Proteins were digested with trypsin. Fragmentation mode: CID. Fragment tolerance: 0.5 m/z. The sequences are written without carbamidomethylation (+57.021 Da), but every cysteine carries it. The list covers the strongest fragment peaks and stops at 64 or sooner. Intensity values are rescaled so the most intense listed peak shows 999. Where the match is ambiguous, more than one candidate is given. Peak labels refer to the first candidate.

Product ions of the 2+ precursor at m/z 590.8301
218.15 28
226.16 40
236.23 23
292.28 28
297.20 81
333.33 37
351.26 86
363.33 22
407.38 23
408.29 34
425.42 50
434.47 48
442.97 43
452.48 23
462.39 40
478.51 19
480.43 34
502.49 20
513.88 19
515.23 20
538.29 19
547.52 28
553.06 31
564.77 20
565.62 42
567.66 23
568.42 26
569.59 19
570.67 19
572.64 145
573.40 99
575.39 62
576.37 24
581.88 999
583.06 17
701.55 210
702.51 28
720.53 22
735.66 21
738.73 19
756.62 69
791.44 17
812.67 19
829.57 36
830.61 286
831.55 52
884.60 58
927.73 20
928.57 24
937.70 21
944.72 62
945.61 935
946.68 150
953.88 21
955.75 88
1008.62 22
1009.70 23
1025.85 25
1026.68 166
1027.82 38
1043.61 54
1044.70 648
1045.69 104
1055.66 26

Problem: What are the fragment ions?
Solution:
226.16,y2
297.20,y3
425.42,y4
701.55,y6
830.61,y7
945.61,y8
1044.70,y9
236.23,b2
351.26,b3
480.43,b4
756.62,b6
884.60,b7
955.75,b8
1026.68,b9
408.29,y4-NH3
928.57,y8-NH3
333.33,b3-H2O
462.39,b4-H2O
575.39,b5-H2O
937.70,b8-H2O
1008.62,b9-H2O
1009.70,b9-NH3
452.48,a4
581.88,parent-H2O(2+)
702.51,y6 isotope
831.55,y7 isotope
946.68,y8 isotope
1027.82,b9 isotope
1045.69,y9 isotope

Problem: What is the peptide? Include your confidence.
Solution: K[+8.0142]VDELYQAAK[+8.0142] - confident

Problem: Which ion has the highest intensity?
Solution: Ion parent-H2O(2+) is the peak at m/z 581.88: the whole peptide after loss of water.

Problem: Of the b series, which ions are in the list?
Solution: b2, b3, b4, b6, b7, b8 and b9.

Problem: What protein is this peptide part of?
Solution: Superoxide dismutase [Mn/Fe] 2 (sodM, P66830), residues 190 to 199.